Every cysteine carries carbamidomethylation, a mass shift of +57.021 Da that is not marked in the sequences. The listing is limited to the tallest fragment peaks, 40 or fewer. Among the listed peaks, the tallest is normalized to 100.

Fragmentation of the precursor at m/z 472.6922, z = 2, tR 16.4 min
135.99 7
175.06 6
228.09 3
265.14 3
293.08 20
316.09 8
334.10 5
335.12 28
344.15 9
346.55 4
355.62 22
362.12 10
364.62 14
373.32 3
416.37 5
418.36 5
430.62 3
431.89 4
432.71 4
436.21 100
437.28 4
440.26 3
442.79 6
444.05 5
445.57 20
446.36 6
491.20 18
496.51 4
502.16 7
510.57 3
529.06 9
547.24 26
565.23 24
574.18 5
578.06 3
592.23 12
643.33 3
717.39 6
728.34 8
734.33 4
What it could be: {"ESYETCR": "confident, 99%"}
Modified residues: only the fixed ones; Monoisotopic mass: 943.3705 Da; Precursor neutral mass: 943.370 Da; Residues the ladder does not order: E1-S2
Identified fragments: 436.21 -> y3, 335.12 -> y2, 547.24 -> y4-H2O, 565.23 -> y4, 355.62 -> y5-H2O(2+), 491.20 -> b4-H2O, 364.62 -> y5(2+), 592.23 -> b5-H2O, 362.12 -> b3-H2O, 728.34 -> y5, 135.99 -> Imm-Y, 175.06 -> y1, 437.28 -> y3+i

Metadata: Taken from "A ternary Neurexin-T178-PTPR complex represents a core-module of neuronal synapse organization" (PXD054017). Organisms in this study: Mus musculus and Rattus norvegicus. Experimental condition: material: brain membrane fraction; treatment: affinity purification with anti-NRX1-3; method: Orbitrap Elite, CID top10. For digestion, trypsin was used. Fragment tolerance: 0.5 m/z.